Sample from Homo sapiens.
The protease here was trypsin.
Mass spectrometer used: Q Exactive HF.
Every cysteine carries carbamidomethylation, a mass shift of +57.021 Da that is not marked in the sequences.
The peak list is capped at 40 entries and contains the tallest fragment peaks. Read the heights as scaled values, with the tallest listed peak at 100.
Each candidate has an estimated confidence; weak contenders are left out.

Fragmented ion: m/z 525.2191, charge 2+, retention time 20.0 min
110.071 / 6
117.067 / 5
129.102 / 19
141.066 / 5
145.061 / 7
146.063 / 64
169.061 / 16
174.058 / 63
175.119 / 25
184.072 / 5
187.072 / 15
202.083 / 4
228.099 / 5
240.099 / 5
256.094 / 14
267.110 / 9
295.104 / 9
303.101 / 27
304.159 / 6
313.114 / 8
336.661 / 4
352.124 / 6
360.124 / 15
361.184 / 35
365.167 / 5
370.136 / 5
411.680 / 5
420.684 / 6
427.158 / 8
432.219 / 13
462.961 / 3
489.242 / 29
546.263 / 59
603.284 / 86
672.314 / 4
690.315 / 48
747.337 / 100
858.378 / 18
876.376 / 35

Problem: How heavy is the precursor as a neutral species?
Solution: Take the m/z, subtract 1.00728, multiply what remains by 2, and you get 1048.424 Da.

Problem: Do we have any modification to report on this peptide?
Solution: Yes; acetylation on the N-terminus.

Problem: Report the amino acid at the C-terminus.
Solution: R = arginine.

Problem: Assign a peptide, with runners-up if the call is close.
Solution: [Acetyl]-MEGSGGGAGER (prob. 99%)

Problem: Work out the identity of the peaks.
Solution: 175.12 = y1, 304.16 = y2, 361.18 = y3, 432.22 = y4, 489.24 = y5, 546.26 = y6, 603.28 = y7, 690.32 = y8, 747.34 = y9, 876.38 = y10, 174.06 = b1, 303.10 = b2, 360.12 = b3, 672.31 = y8-18, 336.66 = y8-18^2+, 365.17 = y9-18^2+, 858.38 = y10-18, 146.06 = a1, 117.07 = int GS-28, 145.06 = int GS, 169.06 = int EG-18, 184.07 = int GSG-18, 187.07 = int EG, 202.08 = int GSG

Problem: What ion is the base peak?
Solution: The ion observed at m/z 747.337 is y9. It represents the last 9 residues (GSGGGAGER), charge 1+.

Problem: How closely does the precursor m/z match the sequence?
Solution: With a calculated m/z of 525.2195, the error comes to -0.7 ppm.

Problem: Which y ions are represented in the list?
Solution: y1, y2, y3, y4, y5, y6, y7, y8, y9 and y10.